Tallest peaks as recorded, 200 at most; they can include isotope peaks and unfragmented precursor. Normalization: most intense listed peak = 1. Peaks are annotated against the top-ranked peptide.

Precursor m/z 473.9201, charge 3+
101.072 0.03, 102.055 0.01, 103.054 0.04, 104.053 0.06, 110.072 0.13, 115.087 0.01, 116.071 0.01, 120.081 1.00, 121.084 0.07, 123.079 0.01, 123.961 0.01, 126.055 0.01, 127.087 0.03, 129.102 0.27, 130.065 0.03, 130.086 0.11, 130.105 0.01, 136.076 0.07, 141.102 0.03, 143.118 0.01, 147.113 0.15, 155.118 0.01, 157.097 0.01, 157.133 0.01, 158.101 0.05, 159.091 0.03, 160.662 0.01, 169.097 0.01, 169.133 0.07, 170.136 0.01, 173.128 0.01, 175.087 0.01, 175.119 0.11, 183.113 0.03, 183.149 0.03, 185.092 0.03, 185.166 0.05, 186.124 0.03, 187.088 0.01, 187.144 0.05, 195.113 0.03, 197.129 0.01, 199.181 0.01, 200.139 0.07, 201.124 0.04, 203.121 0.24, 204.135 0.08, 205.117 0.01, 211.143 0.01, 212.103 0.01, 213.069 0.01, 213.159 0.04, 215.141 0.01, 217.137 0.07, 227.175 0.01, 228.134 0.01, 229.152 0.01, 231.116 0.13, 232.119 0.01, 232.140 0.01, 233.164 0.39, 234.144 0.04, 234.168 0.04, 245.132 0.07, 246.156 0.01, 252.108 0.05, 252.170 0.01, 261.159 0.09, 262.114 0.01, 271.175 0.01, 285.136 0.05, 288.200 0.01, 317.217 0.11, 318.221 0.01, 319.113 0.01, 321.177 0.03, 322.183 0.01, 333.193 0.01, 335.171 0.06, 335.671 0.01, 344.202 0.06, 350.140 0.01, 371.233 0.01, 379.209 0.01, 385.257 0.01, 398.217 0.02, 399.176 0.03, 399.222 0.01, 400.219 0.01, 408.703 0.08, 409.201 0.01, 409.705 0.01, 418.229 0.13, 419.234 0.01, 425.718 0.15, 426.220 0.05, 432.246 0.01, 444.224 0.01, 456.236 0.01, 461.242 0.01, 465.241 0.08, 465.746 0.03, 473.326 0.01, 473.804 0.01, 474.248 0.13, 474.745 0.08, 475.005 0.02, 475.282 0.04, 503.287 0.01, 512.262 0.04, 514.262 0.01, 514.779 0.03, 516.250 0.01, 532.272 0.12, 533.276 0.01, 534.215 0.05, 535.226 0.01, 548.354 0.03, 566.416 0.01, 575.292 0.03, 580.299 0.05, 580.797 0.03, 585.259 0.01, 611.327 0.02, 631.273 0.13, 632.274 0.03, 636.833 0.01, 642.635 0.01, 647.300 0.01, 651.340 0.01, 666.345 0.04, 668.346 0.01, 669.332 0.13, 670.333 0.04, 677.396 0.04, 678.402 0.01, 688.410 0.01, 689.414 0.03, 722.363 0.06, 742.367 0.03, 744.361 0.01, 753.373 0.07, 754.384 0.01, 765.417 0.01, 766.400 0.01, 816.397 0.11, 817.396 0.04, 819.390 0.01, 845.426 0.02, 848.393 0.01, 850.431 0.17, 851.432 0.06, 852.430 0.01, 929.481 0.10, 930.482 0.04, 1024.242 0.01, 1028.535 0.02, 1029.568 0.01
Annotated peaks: 104.053 is immonium M, 110.072 is immonium H, 120.081 is immonium F, 121.084 is immonium F iso1, 129.102 is y1-H2O, 130.086 is y1-NH3, 130.105 is y1-H2O iso1, 147.113 is y1, 157.097 is int PS-CO, 185.092 is int PS, 185.166 is int VL-CO, 203.121 is int MV-CO, 212.103 is int NP, 213.159 is int VL, 217.137 is int LM-CO, 231.116 is int MV, 232.119 is int MV iso1, 233.164 is a2, 234.144 is y2, 234.168 is a2 iso1, 245.132 is int LM, 252.108 is int HN, 261.159 is b2, 285.136 is int FH, 321.177 is y3, 322.183 is y3 iso1, 335.171 is y6(2+), 335.671 is y6(2+) iso1, 344.202 is int LMV, 398.217 is int LFH, 399.176 is int FHN, 400.219 is y4-H2O, 408.703 is y7(2+), 409.201 is y7(2+) iso1, 409.705 is y7(2+) iso2, 418.229 is y4, 419.234 is y4 iso1, 456.236 is y8-H2O(2+), 465.241 is y8(2+), 465.746 is y8(2+) iso1, 512.262 is int LFHN, 514.262 is y5-H2O, 514.779 is y9(2+), 532.272 is y5, 533.276 is y5 iso1, 580.299 is y10(2+), 580.797 is y10(2+) iso1, 669.332 is y6, 670.333 is y6 iso1, 816.397 is y7, 817.396 is y7 iso1, 929.481 is y8, 930.482 is y8 iso1
Ranked matches:
  FLMVLFHNPSSK: 99%
PTMs: none; Elemental formula: C67H102N16O16S; Theoretical neutral mass: 1418.7380 Da; Precursor error: +0.3 ppm; Explained intensity: 61%; Bond coverage: 10 of 11; Organism: Homo sapiens; Neutral mass: 1418.738 Da; Order taken from the database: F1-L2

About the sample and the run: The sample was obtained from Homo sapiens. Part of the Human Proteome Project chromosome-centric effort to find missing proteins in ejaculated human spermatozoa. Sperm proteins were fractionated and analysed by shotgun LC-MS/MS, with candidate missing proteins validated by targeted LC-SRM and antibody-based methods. Sample details: material: ejaculated spermatozoa. Cleavage enzyme: trypsin. Fragmentation by HCD.